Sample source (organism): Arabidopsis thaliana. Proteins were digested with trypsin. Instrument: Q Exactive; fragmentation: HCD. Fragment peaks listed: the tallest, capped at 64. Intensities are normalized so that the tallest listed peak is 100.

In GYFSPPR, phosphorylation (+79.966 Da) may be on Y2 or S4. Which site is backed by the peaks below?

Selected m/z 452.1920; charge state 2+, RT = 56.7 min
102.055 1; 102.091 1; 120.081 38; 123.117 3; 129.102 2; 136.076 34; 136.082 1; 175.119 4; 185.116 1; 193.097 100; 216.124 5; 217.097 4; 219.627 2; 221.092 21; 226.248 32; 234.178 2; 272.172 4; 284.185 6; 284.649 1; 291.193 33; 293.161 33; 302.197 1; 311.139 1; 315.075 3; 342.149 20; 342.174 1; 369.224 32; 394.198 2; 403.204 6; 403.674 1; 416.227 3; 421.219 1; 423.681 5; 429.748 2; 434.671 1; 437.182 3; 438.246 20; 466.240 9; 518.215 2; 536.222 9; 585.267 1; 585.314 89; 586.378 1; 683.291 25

What is seen for b2 at 221.092, y5 2+ at 342.149 and y5 at 683.291 fits S4 and does not fit Y2. Answer: S4 (GYFS[Phospho]PPR).

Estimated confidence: 99%
Interpreted peaks:
120.081  imm. F
136.076  imm. Y
175.119  y1
193.097  a2
219.627  y4-H3PO4 2+
221.092  b2
272.172  y2
293.161  y5-H3PO4 2+
311.139  int YF
315.075  int FS[Phospho]
342.149  y5 2+
369.224  y3
403.204  parent-H3PO4 2+
423.681  y6 2+
437.182  b4-H3PO4
438.246  y4-H3PO4
518.215  y4-H2O
536.222  y4
585.314  y5-H3PO4
683.291  y5